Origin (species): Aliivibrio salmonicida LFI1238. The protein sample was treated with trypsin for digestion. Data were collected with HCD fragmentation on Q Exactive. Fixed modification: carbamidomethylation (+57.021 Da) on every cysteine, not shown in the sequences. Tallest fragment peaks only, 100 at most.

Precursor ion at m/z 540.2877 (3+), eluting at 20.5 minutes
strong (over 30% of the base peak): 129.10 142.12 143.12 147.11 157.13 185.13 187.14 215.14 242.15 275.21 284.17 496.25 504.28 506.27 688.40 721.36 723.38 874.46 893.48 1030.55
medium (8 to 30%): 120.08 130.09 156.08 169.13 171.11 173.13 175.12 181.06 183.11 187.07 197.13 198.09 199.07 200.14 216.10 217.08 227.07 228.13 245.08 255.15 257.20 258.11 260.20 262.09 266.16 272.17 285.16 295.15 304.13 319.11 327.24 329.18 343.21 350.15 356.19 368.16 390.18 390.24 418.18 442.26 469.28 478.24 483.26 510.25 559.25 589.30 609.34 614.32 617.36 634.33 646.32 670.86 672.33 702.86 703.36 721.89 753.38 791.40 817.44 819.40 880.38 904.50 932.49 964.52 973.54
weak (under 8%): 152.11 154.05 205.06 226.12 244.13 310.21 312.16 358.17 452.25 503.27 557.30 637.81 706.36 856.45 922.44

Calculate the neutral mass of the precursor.
(m/z − 1.00728) × 3 = 1617.841 Da.

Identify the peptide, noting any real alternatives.
ITLNM(+15.99)GVGEAINDKK
Reliability: secure, 99%
Other candidates: none

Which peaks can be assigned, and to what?
y1 at 147.11 | y2 at 275.21 | y3 at 390.24 | y4 at 504.28 | y5 at 617.36 | y6 at 688.40 | y7 at 817.44 | y8 at 874.46 | y9 at 973.54 | y10 at 1030.55 | y13(2+) at 702.86 | y14(2+) at 753.38 | b2 at 215.14 | b4 at 442.26 | b5 at 589.30 | b6 at 646.32 | y1-18 at 129.10 | y1-17 at 130.09 | y2-18 at 257.20 | y4-17(2+) at 244.13 | y8-18 at 856.45 | y12-17(2+) at 637.81 | y13-64(2+) at 670.86 | b2-18 at 197.13 | b3-18 at 310.21 | a2 at 187.14 | int. GEA at 258.11 | int. M(+15.99)GV at 304.13 | int. NM(+15.99)G at 319.11 | int. TLN at 329.18 | int. NDK at 358.17 | int. NM(+15.99)GV at 418.18 | y13(2+) M+1 at 703.36
Probably mixed in: IAGINIPDHK, 2+, precursor 539.31. Ions: b2 at 185.13 | b3 at 242.15 | y2 at 284.17 | b5 at 469.28 | y4 at 496.25 | y5 at 609.34 | y6 at 723.38 | y8 at 893.48 | y9 at 964.52